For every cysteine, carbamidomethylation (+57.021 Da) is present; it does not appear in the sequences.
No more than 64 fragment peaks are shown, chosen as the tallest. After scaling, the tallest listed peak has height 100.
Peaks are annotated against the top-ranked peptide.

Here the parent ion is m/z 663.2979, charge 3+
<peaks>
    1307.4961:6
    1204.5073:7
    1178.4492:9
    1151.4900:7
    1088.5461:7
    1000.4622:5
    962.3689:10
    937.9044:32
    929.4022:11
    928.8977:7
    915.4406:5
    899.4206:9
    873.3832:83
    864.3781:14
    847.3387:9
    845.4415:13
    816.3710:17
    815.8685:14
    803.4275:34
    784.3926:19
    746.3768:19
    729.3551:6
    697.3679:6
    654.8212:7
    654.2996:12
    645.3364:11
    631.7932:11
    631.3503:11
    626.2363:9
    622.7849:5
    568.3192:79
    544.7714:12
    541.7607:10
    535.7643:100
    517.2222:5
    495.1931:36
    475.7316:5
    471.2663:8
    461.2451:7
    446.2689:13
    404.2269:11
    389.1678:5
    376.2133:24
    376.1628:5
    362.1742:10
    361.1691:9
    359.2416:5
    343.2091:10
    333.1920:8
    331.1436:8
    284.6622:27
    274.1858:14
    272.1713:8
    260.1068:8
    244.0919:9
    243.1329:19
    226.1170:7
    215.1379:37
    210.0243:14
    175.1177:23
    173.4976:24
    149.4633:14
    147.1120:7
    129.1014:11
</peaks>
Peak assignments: y1 = 175.1177, y2 = 272.1713, y3 = 343.2091, y4 = 471.2663, y5 = 568.3192, y5^2 = 284.6622, y6 = 697.3679, y7 = 784.3926, y8 = 899.4206, y9 = 1000.4622, y14^2 = 815.8685, y15^2 = 873.3832, y16^2 = 937.9044, b2 = 243.1329, b10 = 1204.5073, y15-H2O^2 = 864.3781, y16-H2O^2 = 928.8977, y16-NH3^2 = 929.4022, a2 = 215.1379, internal PQ = 226.1170, y14^2+i = 816.3710
Rank 1: LEDSEREETDSEPQAPR, 99%
Mods: none | Elemental formula: C79H126N24O36 | Calculated mass: 1986.8767 Da | Bond coverage: 12 of 16 | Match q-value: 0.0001

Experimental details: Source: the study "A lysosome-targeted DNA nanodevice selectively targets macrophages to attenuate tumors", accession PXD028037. Source organism: Mus musculus. enzyme=trypsin. The fragmentation method was HCD, and the measurements were made on Orbitrap Fusion Lumos.